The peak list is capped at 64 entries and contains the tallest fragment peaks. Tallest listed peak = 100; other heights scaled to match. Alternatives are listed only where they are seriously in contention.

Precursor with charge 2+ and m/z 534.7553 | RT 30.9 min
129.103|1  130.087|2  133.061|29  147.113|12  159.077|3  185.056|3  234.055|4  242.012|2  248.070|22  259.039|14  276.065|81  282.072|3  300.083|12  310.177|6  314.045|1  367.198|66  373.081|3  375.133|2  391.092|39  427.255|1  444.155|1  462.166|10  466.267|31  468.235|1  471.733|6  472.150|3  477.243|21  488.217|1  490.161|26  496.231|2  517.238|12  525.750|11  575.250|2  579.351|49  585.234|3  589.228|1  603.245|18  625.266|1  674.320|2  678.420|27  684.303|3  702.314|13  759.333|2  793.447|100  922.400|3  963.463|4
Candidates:
- DC(+57.02)DVLVGYK: very high, 99%
Mods: carbamidomethylation on C2
Elemental formula: C46H73N11O16S
Monoisotopic mass: 1067.4957 Da
Intensity explained: 85%
Backbone bonds with an ion: 8 of 8
Observed mass: 1067.496 Da
Identified fragments:
129.103|1(y1-18)  130.087|2(y1-17)  133.061|29(?)  147.113|12(y1)  159.077|3(?)  185.056|3(?)  234.055|4(?)  242.012|2(?)  248.070|22(a2)  259.039|14(?)  276.065|81(b2)  282.072|3(?)  300.083|12(?)  310.177|6(y2)  314.045|1(?)  367.198|66(y3)  373.081|3(b3-18)  375.133|2(int. C(+57.02)DV)  391.092|39(b3)  427.255|1(int. DVLV)  444.155|1(?)  462.166|10(a4)  466.267|31(y4)  468.235|1(y8-18(2+))  471.733|6(?)  472.150|3(b4-18)  477.243|21(y8(2+))  488.217|1(int. C(+57.02)DVL)  490.161|26(b4)  496.231|2(?)  517.238|12(?)  525.750|11(parent-18(2+))  575.250|2(a5)  579.351|49(y5)  585.234|3(b5-18)  589.228|1(?)  603.245|18(b5)  625.266|1(?)  674.320|2(a6)  678.420|27(y6)  684.303|3(b6-18)  702.314|13(b6)  759.333|2(b7)  793.447|100(y7)  922.400|3(b8)  963.463|4(?)

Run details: Conditions of this sample: run type: standard. Dissociation method: HCD. These are synthetic peptides, not a digest.